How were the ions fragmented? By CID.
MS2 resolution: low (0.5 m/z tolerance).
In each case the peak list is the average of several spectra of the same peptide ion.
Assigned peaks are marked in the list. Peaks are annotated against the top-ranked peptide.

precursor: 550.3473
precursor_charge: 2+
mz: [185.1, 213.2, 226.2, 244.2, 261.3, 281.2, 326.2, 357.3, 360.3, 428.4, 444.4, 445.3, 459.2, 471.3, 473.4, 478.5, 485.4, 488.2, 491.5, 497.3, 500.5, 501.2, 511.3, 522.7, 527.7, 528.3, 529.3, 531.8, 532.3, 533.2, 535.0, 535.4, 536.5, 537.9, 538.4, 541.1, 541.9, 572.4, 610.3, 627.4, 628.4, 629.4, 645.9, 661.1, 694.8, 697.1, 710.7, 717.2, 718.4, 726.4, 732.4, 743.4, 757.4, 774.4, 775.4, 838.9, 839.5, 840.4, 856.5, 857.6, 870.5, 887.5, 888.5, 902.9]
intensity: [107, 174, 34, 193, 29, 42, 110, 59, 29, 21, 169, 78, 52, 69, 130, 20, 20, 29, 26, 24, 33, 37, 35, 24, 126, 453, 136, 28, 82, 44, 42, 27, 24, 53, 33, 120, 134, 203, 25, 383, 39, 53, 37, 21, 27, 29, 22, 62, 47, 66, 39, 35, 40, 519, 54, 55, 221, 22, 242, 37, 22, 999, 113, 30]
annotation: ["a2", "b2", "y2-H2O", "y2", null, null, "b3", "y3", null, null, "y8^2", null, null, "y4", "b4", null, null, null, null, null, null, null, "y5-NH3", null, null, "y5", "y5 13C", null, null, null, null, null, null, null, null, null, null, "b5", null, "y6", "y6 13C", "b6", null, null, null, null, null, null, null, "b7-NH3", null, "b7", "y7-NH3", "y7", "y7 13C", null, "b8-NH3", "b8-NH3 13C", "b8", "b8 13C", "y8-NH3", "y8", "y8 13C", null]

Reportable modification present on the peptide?
No modifications to list.

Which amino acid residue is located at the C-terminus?
Lysine, K.

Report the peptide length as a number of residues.
Peptide length = 10 residues.

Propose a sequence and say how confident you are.
1. VILFVGNLPK [99%]

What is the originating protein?
Uncharacterized RNA-binding protein C365.04c (SPBC365.04c, Q9Y7Y3), residues 92 to 101.

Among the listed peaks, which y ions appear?
y2, y3, y4, y5, y6, y7 and y8.

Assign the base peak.
Assignment for m/z 887.5: y8, i.e. the last 8 residues (LFVGNLPK), charge 1+.